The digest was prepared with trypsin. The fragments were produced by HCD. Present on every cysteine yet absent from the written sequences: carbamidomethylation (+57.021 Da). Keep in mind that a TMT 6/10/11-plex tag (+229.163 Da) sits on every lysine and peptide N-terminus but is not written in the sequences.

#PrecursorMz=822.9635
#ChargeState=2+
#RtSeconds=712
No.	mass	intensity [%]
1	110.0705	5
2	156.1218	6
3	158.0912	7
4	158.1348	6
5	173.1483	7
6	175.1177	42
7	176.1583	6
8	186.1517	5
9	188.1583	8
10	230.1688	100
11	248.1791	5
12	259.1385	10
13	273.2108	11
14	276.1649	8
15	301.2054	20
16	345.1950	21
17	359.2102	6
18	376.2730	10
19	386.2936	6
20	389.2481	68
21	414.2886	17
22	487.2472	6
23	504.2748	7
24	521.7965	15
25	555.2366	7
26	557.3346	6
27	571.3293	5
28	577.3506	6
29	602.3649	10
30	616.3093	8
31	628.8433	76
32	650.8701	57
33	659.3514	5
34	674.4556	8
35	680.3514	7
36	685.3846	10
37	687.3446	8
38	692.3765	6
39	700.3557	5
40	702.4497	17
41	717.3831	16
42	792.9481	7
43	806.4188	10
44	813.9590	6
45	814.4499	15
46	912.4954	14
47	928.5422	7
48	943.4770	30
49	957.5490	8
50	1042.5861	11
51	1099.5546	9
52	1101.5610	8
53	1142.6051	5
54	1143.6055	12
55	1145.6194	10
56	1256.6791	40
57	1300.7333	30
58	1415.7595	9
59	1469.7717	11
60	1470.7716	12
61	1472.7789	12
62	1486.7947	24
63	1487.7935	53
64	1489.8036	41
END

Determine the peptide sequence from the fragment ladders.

Charge 2+ and m/z 822.9635 put the neutral mass of the precursor at 1643.912 Da.

With water plus a proton (19.018) as the starting point, the y ladder from the C-terminus reads:
y1 175.1177: +156.0999 = R
y2 276.1649: +101.0472 = T
y3 389.2481: +113.0832 = L/I
y4 504.2748: +115.0267 = D
y6 717.3831: +213.1083 = a gap that may be G + R, or N + V (this step gives no order)
y8 943.4770: +226.0939 = a gap that may be E + P (this step gives no order)
y9 1300.7333: +357.2563 = K(+229.16)
What remains between the final y ion and the whole peptide (MH+)? 344.19 = D with the terminal +229.16

b ladder, starting at 1.007 for a proton, read from the N-terminus:
b1 345.1950: +344.1877 = D with the terminal +229.16
b2 702.4497: +357.2547 = K(+229.16)
b4 928.5422: +226.0925 = a gap that may be E + P (this step gives no order)
b5 1042.5861: +114.0439 = N
b7 1256.6791: +214.0930 = a gap that may be D + V (this step gives no order)
Spacing between the final b ion and MH+ minus water: 370.23 = a gap, left open

Given the precursor mass, the b ion at 1042.5861 and the y ion at 504.2748 break bonds that are 99.07 apart: V

What the steps support is DK{226.0925}NVDLTR; they leave the rest open. L = Leu or Ile.

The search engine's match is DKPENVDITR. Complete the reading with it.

226.0925: PE, 226.095 by calculation
Calculated mass 1643.925 Da; observed 1643.912 Da.

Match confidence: high, 99%
Marked peaks: 175.12 -> y1; 276.16 -> y2; 389.25 -> y3; 504.27 -> y4; 717.38 -> y6; 943.48 -> y8; 1300.73 -> y9; 650.87 -> y9^2; 345.20 -> b1; 702.45 -> b2; 928.54 -> b4; 1042.59 -> b5; 521.80 -> b5^2; 571.33 -> b6^2; 1256.68 -> b7; 628.84 -> b7^2; 685.38 -> b8^2; 158.09 -> y1-NH3; 259.14 -> y2-NH3; 487.25 -> y4-NH3; 700.36 -> y6-NH3; 674.46 -> a2; 813.96 -> precursor-H2O^2; 814.45 -> precursor-NH3^2; 555.24 -> internal-PENVD; 230.17 -> tag ion